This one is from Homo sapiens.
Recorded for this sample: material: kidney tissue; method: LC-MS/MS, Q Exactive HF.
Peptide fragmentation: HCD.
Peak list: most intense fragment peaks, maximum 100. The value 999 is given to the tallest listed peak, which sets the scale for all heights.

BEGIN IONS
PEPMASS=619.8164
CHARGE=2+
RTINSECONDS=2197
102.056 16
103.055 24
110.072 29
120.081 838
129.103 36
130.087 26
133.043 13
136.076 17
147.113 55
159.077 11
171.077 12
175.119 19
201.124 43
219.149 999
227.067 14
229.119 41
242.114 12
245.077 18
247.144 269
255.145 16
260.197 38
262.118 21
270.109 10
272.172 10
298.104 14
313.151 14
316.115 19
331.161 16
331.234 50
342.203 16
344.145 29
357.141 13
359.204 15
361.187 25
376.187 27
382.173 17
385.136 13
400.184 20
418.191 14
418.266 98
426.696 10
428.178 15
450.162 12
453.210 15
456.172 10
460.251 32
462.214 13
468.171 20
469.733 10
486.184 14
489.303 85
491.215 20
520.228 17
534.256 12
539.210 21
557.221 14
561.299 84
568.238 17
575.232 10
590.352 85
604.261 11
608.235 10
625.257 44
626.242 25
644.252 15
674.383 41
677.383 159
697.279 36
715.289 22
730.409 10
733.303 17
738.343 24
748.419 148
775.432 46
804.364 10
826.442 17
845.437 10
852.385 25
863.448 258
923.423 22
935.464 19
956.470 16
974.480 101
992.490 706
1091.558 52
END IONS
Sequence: FVEDASTASALK
Estimated probability: 0.99
Runners-up: none close
Modified residues: none | Molecular formula: C54H87N13O20 | Monoisotopic mass: 1237.6190 Da | Share of listed intensity explained: 80% | Cleavages seen: 11 of 11 | Measured neutral mass: 1237.618 Da | Residues the ladder does not order: none
Interpreted peaks:
y1 147.11
y2 260.20
y3 331.23
y4 418.27
y5 489.30
y6 590.35
y7 677.38
y8 748.42
y9 863.45
y10 992.49
y11 1091.56
b2 247.14
b3 376.19
b4 491.22
y1-18 129.10
y1-17 130.09
y8-18 730.41
y9-18 845.44
y10-18 974.48
a2 219.15
int AS 159.08
int VE-28 201.12
int ED-18 227.07
int VE 229.12
int ED 245.08
int EDA-18 298.10
int EDA 316.12
int ASTA 331.16
int VED 344.15
imm E 102.06
imm F 120.08